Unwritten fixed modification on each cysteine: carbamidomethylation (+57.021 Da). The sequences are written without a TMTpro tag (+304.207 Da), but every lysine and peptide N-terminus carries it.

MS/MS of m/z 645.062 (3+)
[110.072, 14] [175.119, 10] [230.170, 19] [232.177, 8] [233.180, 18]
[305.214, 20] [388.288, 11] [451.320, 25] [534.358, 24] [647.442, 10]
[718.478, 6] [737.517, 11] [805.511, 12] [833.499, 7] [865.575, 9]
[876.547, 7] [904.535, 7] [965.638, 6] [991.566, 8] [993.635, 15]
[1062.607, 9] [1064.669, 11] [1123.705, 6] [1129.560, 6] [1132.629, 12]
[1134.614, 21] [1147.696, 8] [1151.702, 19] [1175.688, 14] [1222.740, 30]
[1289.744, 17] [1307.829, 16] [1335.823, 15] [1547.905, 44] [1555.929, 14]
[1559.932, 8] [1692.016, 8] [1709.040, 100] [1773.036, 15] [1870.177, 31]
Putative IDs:
* KQQASAIM(ox)K: 99%
Modified residues: oxidation on M8; Calculated mass: 1932.1648 Da; Matched intensity: 37%; Bonds covered: 8 of 8; Source protein: Myozenin-2 (MYOZ2, A0A9F2R268); Protein positions: 12-20; Taxon: Python bivittatus; Measured neutral mass: 1932.164 Da; Residues whose order the peaks leave open: none
Peak identities: 305.214: intact tag; 451.320: y1; 534.358: y2-CH4SO; 647.442: y3-CH4SO; 718.478: y4-CH4SO; 737.517: b1; 805.511: y5-CH4SO; 865.575: b2; 876.547: y6-CH4SO; 965.638: a3; 993.635: b3; 1064.669: b4; 1123.705: a5; 1151.702: b5; 1222.740: b6; 1307.829: a7; 1335.823: b7

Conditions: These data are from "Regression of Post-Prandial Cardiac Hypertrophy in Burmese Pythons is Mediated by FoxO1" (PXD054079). The biological source of the sample is Python bivittatus. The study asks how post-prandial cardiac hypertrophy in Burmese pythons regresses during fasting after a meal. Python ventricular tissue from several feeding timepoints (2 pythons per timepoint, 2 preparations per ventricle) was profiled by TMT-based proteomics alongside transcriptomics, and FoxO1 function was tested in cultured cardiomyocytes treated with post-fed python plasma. The proteins had been digested by trypsin. The instrument in this experiment was Q Exactive HF-X. Fragment peaks have been charge-reduced to 1+ wherever their charge could be determined.